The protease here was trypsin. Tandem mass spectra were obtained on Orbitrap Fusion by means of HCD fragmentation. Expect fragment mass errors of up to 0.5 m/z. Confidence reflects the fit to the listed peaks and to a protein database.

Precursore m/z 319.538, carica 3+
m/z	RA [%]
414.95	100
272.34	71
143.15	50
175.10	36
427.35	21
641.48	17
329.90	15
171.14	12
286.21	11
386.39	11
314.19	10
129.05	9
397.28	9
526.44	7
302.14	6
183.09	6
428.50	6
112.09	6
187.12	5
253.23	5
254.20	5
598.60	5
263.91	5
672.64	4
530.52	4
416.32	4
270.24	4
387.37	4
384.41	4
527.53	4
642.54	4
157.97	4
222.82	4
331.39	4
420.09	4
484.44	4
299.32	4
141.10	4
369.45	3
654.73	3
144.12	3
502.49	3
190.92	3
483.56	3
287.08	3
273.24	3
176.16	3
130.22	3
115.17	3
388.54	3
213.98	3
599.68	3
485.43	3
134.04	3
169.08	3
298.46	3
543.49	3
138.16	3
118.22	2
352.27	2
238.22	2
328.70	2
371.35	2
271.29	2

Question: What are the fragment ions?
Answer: 175.10 [y1 +R], 543.49 [y4 +VLR], 272.34 [y4++], 329.90 [y5++ +D], 386.39 [y6++ +L], 414.95 [y7++ +G], 299.32 [b3 +KGL], 427.35 [y3-NH3], 397.28 [b4-NH3], 314.19 [y2-NH3 or b6++], 428.50 [y3-NH3 iso1]

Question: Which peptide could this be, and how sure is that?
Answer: KGLDVLRR
Posterior probability: 99%

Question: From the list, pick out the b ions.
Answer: b3.